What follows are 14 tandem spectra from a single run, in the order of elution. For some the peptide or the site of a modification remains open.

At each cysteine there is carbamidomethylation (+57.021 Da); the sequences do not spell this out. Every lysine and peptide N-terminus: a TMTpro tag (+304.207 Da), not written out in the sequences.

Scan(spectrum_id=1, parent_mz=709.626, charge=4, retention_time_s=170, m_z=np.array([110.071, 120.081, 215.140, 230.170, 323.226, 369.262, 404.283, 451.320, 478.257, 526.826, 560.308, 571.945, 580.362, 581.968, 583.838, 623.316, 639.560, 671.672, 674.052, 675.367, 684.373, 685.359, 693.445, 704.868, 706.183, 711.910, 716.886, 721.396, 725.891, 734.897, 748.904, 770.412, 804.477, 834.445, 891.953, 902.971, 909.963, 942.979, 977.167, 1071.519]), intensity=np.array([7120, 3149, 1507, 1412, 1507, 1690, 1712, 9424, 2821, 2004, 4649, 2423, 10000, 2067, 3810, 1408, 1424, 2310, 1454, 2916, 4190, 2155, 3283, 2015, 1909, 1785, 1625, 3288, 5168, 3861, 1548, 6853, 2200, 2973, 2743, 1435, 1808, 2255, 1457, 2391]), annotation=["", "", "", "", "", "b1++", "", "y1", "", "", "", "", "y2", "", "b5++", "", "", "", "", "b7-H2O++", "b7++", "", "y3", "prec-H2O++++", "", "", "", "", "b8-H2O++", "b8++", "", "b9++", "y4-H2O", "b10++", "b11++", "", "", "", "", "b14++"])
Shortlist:
* KQGEDNSTAQDTEELEK picked at isotope +1 (99%)
Cleavages seen: 10 of 16 | Organism: Homo sapiens

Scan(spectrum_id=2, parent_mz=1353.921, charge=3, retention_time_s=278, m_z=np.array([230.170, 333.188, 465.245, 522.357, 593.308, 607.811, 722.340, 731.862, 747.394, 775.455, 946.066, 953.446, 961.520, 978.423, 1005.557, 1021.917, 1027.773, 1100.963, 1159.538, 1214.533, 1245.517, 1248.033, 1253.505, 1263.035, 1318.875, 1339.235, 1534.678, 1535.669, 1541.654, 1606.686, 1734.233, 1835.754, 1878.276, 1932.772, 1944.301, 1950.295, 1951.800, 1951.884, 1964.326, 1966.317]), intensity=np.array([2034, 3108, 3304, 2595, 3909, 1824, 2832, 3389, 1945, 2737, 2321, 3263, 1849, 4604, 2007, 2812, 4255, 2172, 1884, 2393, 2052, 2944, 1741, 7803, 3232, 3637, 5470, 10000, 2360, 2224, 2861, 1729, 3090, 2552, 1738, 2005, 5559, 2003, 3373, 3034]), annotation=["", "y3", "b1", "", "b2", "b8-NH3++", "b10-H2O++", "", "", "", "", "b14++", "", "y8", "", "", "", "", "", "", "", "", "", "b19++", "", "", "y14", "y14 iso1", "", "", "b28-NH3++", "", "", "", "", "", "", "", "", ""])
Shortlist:
* CQPGFHSLTEAGCRPCSCDPSGSIDECNIETGR picked at isotope +1 (60%)

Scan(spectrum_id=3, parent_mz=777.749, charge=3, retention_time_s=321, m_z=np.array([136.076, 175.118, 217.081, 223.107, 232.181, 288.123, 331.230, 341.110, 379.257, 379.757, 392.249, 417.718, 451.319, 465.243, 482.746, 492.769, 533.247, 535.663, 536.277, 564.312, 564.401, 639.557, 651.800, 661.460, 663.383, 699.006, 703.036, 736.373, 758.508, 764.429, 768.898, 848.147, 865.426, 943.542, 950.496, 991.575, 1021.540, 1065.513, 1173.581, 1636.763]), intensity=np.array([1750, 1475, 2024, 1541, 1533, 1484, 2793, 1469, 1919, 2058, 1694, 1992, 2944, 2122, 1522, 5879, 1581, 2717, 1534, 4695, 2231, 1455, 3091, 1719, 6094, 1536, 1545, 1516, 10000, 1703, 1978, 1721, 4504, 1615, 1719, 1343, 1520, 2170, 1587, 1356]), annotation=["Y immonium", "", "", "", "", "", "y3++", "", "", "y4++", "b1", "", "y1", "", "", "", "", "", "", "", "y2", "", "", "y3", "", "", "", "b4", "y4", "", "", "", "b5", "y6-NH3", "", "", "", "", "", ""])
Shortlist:
* SSQEEVRSYSDPPLK picked at isotope +1 (90%)
Cleavages seen: 7 of 14 | Organism: Homo sapiens

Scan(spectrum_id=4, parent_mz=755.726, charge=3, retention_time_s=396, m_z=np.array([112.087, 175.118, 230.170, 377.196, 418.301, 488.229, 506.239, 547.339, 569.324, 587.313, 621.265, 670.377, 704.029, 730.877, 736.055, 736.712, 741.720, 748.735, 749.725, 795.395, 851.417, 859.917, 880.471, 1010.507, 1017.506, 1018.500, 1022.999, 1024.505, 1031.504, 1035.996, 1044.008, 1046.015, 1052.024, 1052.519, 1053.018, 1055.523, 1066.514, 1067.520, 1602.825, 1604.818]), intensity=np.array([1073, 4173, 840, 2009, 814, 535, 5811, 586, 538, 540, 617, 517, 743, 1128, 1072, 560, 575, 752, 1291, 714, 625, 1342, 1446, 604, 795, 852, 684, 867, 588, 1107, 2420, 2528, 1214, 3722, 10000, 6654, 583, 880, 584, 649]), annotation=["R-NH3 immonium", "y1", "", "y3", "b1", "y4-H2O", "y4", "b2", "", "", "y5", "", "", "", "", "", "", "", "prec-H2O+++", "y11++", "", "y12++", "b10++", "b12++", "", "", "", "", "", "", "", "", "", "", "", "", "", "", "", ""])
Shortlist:
* LEEEGQSLKDEMAR with a sodium ion in place of a proton (+21.982 Da) (unlocalised) (90%)
Organism: Homo sapiens

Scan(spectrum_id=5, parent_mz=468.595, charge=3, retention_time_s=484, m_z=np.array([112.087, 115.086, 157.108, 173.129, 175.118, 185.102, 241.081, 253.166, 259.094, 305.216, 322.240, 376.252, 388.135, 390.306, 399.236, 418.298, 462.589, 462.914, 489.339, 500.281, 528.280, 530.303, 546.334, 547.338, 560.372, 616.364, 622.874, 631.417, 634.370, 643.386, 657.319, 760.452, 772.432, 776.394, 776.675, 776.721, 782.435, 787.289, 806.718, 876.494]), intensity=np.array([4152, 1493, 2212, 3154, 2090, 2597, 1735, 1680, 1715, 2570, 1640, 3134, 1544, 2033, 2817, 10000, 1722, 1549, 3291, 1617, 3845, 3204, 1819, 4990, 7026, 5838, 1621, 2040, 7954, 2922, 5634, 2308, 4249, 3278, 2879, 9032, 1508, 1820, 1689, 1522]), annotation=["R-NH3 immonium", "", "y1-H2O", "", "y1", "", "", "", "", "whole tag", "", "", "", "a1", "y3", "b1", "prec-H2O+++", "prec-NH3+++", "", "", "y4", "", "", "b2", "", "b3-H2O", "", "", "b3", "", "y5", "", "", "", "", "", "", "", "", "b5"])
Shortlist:
* IESLEEE(-18.01)IR (65%)
* IESLEE(-18.01)EIR (15%)

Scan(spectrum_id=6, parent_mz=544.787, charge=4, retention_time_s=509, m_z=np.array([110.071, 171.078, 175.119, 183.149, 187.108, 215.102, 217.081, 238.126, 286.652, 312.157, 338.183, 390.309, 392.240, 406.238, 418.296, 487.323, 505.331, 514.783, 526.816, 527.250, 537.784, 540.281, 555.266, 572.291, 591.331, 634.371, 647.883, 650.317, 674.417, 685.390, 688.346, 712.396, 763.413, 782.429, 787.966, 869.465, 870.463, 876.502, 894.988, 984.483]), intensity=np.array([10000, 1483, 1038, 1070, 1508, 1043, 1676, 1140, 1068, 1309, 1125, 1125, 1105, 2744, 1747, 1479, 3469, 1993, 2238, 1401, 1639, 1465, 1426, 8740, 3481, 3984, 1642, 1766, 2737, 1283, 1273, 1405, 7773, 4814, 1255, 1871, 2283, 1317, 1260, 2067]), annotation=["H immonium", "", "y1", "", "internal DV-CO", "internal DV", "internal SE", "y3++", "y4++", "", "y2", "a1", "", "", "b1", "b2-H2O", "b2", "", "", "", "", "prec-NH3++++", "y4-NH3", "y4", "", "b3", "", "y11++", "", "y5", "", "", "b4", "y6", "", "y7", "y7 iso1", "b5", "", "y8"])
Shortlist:
* ISEELTDVDSPLPHYR picked at isotope +1 (99%)
Cleavages seen: 13 of 15 | Organism: Homo sapiens

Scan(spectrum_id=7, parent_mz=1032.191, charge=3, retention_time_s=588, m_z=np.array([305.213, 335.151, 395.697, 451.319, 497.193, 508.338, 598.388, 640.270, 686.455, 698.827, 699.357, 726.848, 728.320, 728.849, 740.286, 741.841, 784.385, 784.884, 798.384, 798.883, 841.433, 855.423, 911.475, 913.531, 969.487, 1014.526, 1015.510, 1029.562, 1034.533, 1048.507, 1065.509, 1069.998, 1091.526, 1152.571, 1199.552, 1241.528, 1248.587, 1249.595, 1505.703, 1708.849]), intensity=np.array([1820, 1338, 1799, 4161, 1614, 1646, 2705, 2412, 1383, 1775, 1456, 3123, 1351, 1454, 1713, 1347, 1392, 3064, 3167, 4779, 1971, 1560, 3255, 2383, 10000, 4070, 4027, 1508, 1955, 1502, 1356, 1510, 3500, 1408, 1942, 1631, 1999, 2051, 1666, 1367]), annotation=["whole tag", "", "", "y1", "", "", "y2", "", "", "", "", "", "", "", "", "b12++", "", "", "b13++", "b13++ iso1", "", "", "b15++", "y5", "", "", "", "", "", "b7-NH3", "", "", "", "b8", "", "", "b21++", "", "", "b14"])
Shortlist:
* SSRPSMDSEGGSLLLDEDSEVFK picked at isotope +1 (90%)
Cleavages seen: 8 of 22 | Organism: Homo sapiens

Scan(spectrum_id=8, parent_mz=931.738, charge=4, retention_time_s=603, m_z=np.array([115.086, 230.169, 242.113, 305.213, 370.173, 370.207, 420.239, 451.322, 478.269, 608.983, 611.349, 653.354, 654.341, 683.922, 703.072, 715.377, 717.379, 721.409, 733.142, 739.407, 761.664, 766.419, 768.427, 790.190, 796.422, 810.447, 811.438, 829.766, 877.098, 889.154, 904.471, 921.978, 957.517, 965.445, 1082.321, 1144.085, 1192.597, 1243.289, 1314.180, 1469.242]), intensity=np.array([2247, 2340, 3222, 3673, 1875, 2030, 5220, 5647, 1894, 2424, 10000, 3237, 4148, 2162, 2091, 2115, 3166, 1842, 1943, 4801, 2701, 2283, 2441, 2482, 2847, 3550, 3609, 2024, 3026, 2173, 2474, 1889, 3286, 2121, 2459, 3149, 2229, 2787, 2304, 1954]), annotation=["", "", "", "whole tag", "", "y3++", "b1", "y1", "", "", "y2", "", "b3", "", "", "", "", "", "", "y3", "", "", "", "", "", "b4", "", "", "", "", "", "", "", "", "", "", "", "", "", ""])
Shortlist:
* DAYRPTTDADKIEDEVTRQ(+0.98)VAQCK picked at isotope +1 (45%)
* DAYRPTTDADKIEDEVTRQVAQCK picked at isotope +2 (30%)
* DAYRPTTDADKIEDEVTRQVAQ(+0.98)CK picked at isotope +1 (10%)
Organism: Homo sapiens

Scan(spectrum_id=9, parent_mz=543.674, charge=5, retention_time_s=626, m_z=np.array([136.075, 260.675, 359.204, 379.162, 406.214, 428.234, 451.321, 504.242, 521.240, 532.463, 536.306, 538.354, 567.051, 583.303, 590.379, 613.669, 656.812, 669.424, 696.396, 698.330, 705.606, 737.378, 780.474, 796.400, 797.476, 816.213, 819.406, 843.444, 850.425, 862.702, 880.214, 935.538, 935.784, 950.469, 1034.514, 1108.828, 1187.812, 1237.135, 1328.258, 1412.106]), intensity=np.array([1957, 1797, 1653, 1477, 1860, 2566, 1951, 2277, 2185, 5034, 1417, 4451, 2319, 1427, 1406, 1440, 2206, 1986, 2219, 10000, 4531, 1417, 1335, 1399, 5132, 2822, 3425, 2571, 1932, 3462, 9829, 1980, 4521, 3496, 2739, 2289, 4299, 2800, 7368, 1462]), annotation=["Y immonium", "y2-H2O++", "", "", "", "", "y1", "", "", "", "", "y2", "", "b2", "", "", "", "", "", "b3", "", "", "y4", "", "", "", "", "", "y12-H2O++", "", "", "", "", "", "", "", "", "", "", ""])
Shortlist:
* YDDIEGAN(+0.98)YFQQANELSK (30%)
* YDDIEGANYFQQAN(+0.98)ELSK (20%)
* YDDIEGANYFQQ(+0.98)ANELSK (5%)
* YDDIEGANYFQ(+0.98)QANELSK (5%)

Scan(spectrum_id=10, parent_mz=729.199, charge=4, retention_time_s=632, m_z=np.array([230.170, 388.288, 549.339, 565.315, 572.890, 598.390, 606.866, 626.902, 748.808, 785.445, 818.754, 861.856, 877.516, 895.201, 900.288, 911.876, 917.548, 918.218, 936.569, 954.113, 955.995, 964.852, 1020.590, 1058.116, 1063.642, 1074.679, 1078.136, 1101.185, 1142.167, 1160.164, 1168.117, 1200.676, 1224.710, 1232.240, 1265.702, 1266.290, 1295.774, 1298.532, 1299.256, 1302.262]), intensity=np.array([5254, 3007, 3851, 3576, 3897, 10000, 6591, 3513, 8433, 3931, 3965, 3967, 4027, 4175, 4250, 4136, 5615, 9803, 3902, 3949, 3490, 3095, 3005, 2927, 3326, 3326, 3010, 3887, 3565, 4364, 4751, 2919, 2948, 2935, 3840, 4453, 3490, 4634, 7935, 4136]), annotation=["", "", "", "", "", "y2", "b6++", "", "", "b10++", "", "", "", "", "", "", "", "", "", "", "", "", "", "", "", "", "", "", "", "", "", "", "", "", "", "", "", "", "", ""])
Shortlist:
* GFKGVDAQGTLSKIFK picked at isotope +1 (60%)

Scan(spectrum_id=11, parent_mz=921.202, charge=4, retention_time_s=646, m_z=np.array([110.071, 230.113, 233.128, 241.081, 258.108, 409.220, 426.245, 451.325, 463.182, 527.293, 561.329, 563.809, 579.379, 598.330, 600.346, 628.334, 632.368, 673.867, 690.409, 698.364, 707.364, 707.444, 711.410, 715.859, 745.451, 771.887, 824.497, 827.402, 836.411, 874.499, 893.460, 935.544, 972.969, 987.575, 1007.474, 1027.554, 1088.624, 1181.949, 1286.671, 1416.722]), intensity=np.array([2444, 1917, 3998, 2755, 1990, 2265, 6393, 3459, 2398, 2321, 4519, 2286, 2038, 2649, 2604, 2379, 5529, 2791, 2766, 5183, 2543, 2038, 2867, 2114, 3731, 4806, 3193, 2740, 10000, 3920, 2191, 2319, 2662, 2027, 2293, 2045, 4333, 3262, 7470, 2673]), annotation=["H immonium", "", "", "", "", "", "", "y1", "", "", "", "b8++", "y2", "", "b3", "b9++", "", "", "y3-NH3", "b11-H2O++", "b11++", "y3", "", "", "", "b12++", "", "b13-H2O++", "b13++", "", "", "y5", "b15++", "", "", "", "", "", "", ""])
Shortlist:
* ASHLGNELEGTEELCCVAELDNPMQQK picked at isotope +1 (90%)
Cleavages seen: 11 of 26 | Organism: Homo sapiens

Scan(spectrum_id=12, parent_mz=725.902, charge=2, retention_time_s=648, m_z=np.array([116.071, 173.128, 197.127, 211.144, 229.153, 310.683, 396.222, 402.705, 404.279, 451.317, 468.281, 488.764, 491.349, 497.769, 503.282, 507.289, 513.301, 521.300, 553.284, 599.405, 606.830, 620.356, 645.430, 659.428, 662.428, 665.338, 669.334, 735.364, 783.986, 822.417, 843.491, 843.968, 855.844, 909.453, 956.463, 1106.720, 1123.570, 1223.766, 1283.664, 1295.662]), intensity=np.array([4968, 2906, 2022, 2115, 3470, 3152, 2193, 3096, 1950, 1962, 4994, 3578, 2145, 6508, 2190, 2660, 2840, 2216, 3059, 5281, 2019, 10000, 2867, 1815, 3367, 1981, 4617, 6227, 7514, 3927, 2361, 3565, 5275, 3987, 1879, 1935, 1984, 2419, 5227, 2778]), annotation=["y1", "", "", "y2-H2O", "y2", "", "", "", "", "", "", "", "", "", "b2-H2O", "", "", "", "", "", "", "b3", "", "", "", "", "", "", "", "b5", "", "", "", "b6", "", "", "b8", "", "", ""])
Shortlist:
* ESVSDSITVLP (99%)
Cleavages seen: 6 of 10 | Organism: Homo sapiens

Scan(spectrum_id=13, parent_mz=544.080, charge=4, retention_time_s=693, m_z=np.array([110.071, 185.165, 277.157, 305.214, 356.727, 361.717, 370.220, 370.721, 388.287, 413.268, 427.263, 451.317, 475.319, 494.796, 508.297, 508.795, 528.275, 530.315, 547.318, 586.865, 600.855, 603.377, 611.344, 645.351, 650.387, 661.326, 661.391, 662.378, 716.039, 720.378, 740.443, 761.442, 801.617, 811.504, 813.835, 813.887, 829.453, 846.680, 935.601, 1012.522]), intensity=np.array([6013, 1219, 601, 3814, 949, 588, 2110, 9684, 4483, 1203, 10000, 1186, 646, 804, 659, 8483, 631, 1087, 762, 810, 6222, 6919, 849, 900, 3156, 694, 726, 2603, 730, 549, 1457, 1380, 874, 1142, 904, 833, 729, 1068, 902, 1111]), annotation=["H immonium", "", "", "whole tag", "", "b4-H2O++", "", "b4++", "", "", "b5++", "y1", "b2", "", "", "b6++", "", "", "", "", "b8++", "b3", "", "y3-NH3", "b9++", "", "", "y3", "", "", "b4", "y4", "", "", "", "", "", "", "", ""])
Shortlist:
* GLQHLYALVLVNN(-17.03)K (40%)
* GLQHLYALVLVN(-17.03)NK (35%)

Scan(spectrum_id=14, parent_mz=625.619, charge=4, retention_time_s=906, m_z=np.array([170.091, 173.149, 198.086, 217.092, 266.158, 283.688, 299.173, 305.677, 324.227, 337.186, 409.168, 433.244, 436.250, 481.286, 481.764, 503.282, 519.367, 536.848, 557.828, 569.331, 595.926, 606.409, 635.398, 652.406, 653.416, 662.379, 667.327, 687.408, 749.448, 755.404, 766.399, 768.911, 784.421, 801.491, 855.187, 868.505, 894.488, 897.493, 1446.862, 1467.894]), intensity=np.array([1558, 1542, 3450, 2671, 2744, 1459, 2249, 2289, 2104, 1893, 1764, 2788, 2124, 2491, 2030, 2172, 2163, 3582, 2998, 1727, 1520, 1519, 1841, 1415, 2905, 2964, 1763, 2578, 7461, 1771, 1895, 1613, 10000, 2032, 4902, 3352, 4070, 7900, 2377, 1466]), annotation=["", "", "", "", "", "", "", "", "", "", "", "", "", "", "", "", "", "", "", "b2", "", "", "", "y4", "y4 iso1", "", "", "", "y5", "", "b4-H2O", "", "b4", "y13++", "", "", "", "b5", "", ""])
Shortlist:
* YTSQLPPLTAFILPSGGK picked at isotope +1 (85%)
Cleavages seen: 5 of 17 | Organism: Homo sapiens

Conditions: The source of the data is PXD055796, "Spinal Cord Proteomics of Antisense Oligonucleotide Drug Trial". Organism(s): Homo sapiens. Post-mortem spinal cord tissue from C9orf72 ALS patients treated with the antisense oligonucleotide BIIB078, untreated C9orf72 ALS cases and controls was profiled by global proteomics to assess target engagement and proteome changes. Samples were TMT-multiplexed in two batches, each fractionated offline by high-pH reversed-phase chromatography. Experimental condition: run type: fraction series; material: spinal cord tissue; extract: high-pH reversed-phase peptide fraction; fraction: 54. The digesting enzyme was trypsin. Spectra from Orbitrap Astral, fragmentation method HCD.